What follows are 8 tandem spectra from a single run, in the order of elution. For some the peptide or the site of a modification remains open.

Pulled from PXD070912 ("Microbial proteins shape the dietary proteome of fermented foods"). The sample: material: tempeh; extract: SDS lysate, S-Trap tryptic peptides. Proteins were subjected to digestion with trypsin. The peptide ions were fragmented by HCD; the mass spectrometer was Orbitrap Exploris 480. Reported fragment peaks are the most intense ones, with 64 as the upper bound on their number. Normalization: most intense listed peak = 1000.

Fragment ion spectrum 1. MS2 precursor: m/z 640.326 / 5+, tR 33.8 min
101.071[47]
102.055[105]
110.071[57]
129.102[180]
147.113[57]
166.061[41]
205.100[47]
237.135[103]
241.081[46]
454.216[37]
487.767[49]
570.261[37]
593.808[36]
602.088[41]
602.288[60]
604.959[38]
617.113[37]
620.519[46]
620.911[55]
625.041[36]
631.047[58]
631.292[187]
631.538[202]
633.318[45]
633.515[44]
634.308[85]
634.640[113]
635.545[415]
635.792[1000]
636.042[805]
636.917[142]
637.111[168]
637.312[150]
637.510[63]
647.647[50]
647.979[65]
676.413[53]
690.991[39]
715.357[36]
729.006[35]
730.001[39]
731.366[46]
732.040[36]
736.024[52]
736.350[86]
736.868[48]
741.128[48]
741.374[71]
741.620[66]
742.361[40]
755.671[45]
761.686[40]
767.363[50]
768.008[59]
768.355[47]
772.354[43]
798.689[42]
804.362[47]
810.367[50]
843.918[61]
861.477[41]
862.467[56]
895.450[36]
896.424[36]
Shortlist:
1) VHTTTHETVVTTHNHN[+0.9840]QTPSINASGEKKK [10%]
2) VHTTTHETVVTTHN[+0.9840]HNQTPSINASGEKKK [10%]
3) VHTTTHETVVTTHNHNQTPSIN[+0.9840]ASGEKKK [5%]
The fragments leave the site open.
Fragment annotation, taking the likeliest candidate:
| m/z | ion |
|---|---|
| 147.113 | y1 |
| 861.477 | y8 |
| 731.366 | y20+++ |
| 237.135 | b2 |
| 454.216 | b8++ |
| 129.102 | y1-H2O |
| 636.917 | parent-NH3^5 |
| 101.071 | imm(Q) |
| 102.055 | imm(E) |
| 110.071 | imm(H) |

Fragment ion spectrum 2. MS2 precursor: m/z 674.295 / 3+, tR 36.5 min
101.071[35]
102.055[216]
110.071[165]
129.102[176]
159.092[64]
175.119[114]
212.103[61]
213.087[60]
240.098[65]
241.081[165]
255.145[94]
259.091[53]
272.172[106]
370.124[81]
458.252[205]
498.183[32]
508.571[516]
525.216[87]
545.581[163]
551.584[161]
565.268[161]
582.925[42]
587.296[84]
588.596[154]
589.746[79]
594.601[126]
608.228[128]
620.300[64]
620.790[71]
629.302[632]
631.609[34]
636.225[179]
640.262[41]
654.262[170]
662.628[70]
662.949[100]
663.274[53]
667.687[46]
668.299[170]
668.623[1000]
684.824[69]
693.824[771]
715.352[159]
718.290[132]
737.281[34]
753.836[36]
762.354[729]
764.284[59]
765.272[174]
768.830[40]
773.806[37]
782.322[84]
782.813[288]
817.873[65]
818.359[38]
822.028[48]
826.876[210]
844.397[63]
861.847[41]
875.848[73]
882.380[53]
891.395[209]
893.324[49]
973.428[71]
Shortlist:
1) QEEE[-18.0106]HEQREEQEWPR [60%]
2) QE[-18.0106]EEHEQREEQEWPR [15%]
3) QEE[-18.0106]EHEQREEQEWPR [15%]
The fragments leave the site open.
Fragment annotation, taking the likeliest candidate:
| m/z | ion |
|---|---|
| 175.119 | y1 |
| 272.172 | y2 |
| 458.252 | y3 |
| 587.296 | y4 |
| 715.352 | y5 |
| 844.397 | y6 |
| 973.428 | y7 |
| 565.268 | y8++ |
| 629.302 | y9++ |
| 693.824 | y10++ |
| 762.354 | y11++ |
| 817.873 | y12++ |
| 545.581 | y12+++ |
| 882.380 | y13++ |
| 588.596 | y13+++ |
| 631.609 | y14+++ |
| 498.183 | b4 |
| 764.284 | b6 |
| 782.322 | b12++ |
| 255.145 | y2-NH3 |
| 620.300 | y9-H2O++ |
| 620.790 | y9-NH3++ |
| 684.824 | y10-H2O++ |
| 753.836 | y11-NH3++ |
| 240.098 | b2-H2O |
| 241.081 | b2-NH3 |
| 370.124 | b3-NH3 |
| 773.806 | b12-NH3++ |
| 101.071 | a1 |
| 668.299 | parent-H2O+++ |
| 668.623 | parent-NH3+++ |
| 259.091 | internal-EE |
| 102.055 | imm(E) |
| 110.071 | imm(H) |
| 159.092 | imm(W) |

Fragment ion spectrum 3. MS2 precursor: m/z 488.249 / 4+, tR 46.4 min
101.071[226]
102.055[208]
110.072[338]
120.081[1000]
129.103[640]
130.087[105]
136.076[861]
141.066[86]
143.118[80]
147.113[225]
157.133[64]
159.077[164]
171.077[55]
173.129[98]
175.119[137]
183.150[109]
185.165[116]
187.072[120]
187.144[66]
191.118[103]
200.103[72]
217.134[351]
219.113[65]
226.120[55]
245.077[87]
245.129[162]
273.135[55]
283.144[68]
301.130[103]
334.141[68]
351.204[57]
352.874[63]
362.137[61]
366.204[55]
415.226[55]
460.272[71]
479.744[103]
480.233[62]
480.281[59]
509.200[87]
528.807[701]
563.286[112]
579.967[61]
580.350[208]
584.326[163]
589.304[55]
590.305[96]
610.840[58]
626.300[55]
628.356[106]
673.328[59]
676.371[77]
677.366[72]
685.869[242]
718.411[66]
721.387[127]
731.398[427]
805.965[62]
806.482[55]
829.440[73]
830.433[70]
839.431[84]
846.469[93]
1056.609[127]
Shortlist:
1) ES[-18.0106]YFADAQPLQKEEGKK [60%]
2) E[-18.0106]SYFADAQPLQKEEGKK [25%]
The fragments leave the site open.
Fragment annotation, taking the likeliest candidate:
| m/z | ion |
|---|---|
| 147.113 | y1 |
| 718.411 | y6 |
| 846.469 | y7 |
| 480.281 | y8++ |
| 1056.609 | y9 |
| 528.807 | y9++ |
| 352.874 | y9+++ |
| 628.356 | y11++ |
| 685.869 | y12++ |
| 721.387 | y13++ |
| 362.137 | b3 |
| 509.200 | b4 |
| 129.103 | y1-H2O |
| 130.087 | y1-NH3 |
| 829.440 | y7-NH3 |
| 415.226 | y7-NH3++ |
| 584.326 | y10-NH3++ |
| 102.055 | a1 |
| 171.077 | a2 |
| 334.141 | a3 |
| 159.077 | internal-AD-CO |
| 187.072 | internal-AD |
| 191.118 | internal-FA-CO |
| 200.103 | internal-AQ |
| 219.113 | internal-FA |
| 226.120 | internal-QP |
| 101.071 | imm(Q) |
| 120.081 | imm(F) |
| 136.076 | imm(Y) |

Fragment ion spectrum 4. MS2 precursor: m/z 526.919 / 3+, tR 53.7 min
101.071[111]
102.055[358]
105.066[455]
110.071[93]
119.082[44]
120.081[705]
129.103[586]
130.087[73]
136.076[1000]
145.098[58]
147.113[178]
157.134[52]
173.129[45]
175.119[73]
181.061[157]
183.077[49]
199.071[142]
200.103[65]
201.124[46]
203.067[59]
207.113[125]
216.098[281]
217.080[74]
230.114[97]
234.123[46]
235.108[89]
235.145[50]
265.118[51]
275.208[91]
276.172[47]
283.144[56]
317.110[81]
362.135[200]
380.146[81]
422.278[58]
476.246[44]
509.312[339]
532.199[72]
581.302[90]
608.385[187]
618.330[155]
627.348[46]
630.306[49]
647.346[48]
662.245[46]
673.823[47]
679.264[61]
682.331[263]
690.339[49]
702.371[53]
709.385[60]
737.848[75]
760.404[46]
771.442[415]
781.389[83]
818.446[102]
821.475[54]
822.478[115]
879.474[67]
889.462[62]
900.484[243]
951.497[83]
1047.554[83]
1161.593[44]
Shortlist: no peptide assigned

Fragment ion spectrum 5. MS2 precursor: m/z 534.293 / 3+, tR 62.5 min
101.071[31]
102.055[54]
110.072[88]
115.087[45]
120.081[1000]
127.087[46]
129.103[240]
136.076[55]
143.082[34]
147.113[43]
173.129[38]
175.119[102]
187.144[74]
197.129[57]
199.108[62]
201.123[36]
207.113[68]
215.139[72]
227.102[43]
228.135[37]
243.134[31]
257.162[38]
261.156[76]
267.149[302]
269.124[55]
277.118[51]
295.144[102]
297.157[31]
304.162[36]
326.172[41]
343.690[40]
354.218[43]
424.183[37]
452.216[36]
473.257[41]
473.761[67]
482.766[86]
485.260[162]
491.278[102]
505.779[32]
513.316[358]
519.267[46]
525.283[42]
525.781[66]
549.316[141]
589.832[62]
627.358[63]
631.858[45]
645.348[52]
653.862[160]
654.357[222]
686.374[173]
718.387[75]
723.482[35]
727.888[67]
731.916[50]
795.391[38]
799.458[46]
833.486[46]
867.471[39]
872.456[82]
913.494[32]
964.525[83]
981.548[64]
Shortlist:
1) FFEIT[-18.0106]PEKNPQLR [70%]
2) FFE[-18.0106]ITPEKNPQLR [15%]
The fragments leave the site open.
Fragment annotation, taking the likeliest candidate:
| m/z | ion |
|---|---|
| 175.119 | y1 |
| 513.316 | y4 |
| 257.162 | y4++ |
| 627.358 | y5 |
| 981.548 | y8 |
| 491.278 | y8++ |
| 653.862 | y11++ |
| 295.144 | b2 |
| 424.183 | b3 |
| 867.471 | y7-NH3 |
| 964.525 | y8-NH3 |
| 482.766 | y8-NH3++ |
| 645.348 | y11-NH3++ |
| 718.387 | y12-H2O++ |
| 519.267 | b4-H2O |
| 267.149 | a2 |
| 197.129 | internal-IT[-18.0106] |
| 199.108 | internal-PE-CO |
| 215.139 | internal-EI-CO |
| 227.102 | internal-PE |
| 243.134 | internal-EI |
| 277.118 | internal-FE |
| 326.172 | internal-EIT[-18.0106] |
| 101.071 | imm(Q) |
| 102.055 | imm(E) |
| 120.081 | imm(F) |

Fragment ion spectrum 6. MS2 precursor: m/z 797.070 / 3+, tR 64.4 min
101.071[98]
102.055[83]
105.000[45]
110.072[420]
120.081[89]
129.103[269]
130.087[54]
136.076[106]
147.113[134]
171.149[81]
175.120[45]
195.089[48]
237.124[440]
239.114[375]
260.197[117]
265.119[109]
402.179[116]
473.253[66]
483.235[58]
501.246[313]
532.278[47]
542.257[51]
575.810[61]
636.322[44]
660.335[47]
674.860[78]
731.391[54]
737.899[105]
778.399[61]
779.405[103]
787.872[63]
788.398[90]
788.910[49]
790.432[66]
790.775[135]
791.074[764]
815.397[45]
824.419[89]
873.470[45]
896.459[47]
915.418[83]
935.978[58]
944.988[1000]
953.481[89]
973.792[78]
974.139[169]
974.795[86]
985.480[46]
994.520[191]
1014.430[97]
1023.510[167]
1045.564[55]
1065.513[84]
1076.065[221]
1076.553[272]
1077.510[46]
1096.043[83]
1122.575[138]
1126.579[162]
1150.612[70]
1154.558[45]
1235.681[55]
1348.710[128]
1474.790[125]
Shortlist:
1) HTYVPSETPAALVGYREEELK [99%]
Fragment annotation:
| m/z | ion |
|---|---|
| 147.113 | y1 |
| 260.197 | y2 |
| 1023.510 | y8 |
| 1122.575 | y9 |
| 1474.790 | y13 |
| 737.899 | y13++ |
| 896.459 | y16++ |
| 944.988 | y17++ |
| 994.520 | y18++ |
| 1076.065 | y19++ |
| 1126.579 | y20++ |
| 239.114 | b2 |
| 402.179 | b3 |
| 501.246 | b4 |
| 915.418 | b8 |
| 542.257 | b10++ |
| 1154.558 | b11 |
| 1065.513 | b19++ |
| 129.103 | y1-H2O |
| 130.087 | y1-NH3 |
| 935.978 | y17-H2O++ |
| 483.235 | b4-H2O |
| 473.253 | a4 |
| 791.074 | parent-H2O+++ |
| 237.124 | internal-TY-CO |
| 265.119 | internal-TY |
| 102.055 | imm(E) |
| 110.072 | imm(H) |
| 136.076 | imm(Y) |

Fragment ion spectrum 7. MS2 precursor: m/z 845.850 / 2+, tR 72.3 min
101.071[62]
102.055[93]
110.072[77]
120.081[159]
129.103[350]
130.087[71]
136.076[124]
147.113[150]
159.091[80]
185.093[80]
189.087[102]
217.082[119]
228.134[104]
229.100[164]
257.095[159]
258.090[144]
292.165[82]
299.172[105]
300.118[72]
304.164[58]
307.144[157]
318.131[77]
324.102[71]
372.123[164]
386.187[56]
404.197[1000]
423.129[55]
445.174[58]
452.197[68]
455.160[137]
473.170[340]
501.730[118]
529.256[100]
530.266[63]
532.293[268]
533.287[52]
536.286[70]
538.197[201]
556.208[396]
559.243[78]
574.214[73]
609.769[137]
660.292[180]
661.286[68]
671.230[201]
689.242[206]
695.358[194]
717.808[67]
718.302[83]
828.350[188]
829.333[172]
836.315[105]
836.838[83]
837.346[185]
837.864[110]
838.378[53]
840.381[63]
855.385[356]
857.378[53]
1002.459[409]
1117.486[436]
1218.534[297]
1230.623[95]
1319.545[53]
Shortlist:
1) C[+39.9949]LDTTDFC[+57.0215]YKPC[+57.0215]K [75%]
Fragment annotation:
| m/z | ion |
|---|---|
| 147.113 | y1 |
| 307.144 | y2 |
| 404.197 | y3 |
| 532.293 | y4 |
| 695.358 | y5 |
| 855.385 | y6 |
| 1002.459 | y7 |
| 501.730 | y7++ |
| 1117.486 | y8 |
| 559.243 | y8++ |
| 1218.534 | y9 |
| 609.769 | y9++ |
| 660.292 | y10++ |
| 717.808 | y11++ |
| 257.095 | b2 |
| 372.123 | b3 |
| 473.170 | b4 |
| 574.214 | b5 |
| 689.242 | b6 |
| 836.315 | b7 |
| 129.103 | y1-H2O |
| 130.087 | y1-NH3 |
| 386.187 | y3-H2O |
| 455.160 | b4-H2O |
| 556.208 | b5-H2O |
| 671.230 | b6-H2O |
| 229.100 | a2 |
| 445.174 | a4 |
| 836.838 | parent-H2O++ |
| 837.346 | parent-NH3++ |
| 189.087 | internal-DT-CO |
| 217.082 | internal-DT |
| 258.090 | internal-PC[+57.0215] |
| 292.165 | internal-YK |
| 300.118 | internal-DTT-H2O |
| 318.131 | internal-DTT |
| 324.102 | internal-C[+57.0215]Y |
| 452.197 | internal-C[+57.0215]YK |
| 120.081 | imm(F) |
| 136.076 | imm(Y) |

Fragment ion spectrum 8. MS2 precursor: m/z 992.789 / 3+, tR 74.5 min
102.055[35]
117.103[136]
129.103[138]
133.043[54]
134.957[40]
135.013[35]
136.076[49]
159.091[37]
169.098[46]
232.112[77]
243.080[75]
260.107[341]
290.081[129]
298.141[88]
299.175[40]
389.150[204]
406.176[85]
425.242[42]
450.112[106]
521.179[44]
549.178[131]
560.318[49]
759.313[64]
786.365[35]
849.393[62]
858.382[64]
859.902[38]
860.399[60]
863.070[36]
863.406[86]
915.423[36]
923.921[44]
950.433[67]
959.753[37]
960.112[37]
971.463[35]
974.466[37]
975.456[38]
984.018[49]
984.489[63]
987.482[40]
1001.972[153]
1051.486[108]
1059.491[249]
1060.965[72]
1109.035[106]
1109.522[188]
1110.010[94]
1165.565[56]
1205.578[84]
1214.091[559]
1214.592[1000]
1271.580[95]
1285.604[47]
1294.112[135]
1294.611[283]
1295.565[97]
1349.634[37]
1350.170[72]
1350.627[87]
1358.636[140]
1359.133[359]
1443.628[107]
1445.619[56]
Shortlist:
1) VC[+57.0215]EC[+57.0215]PLVDGVQFKGDGYTTC[+57.0215]EASGLGR picked at isotope +1 [99%]
Fragment annotation:
| m/z | ion |
|---|---|
| 560.318 | y6 |
| 849.393 | y8 |
| 950.433 | y9 |
| 1051.486 | y10 |
| 1271.580 | y12 |
| 1443.628 | y14 |
| 786.365 | y15++ |
| 859.902 | y16++ |
| 923.921 | y17++ |
| 1001.972 | y19++ |
| 1059.491 | y20++ |
| 1109.035 | y21++ |
| 1165.565 | y22++ |
| 1214.091 | y23++ |
| 1294.112 | y24++ |
| 863.070 | y24+++ |
| 1358.636 | y25++ |
| 260.107 | b2 |
| 389.150 | b3 |
| 549.178 | b4 |
| 759.313 | b6 |
| 858.382 | b7 |
| 915.423 | y17-NH3++ |
| 1205.578 | y23-NH3++ |
| 1285.604 | y24-NH3++ |
| 1349.634 | y25-H2O++ |
| 232.112 | a2 |
| 290.081 | internal-C[+57.0215]E |
| 425.242 | internal-PLVD |
| 450.112 | internal-C[+57.0215]EC[+57.0215] |
| 102.055 | imm(E) |
| 133.043 | imm(C(cam)) |
| 136.076 | imm(Y) |
| 860.399 | y16++ isotope |
| 863.406 | y24+++ isotope |
| 1214.592 | y23++ isotope |
| 1294.611 | y24++ isotope |
| 1359.133 | y25++ isotope |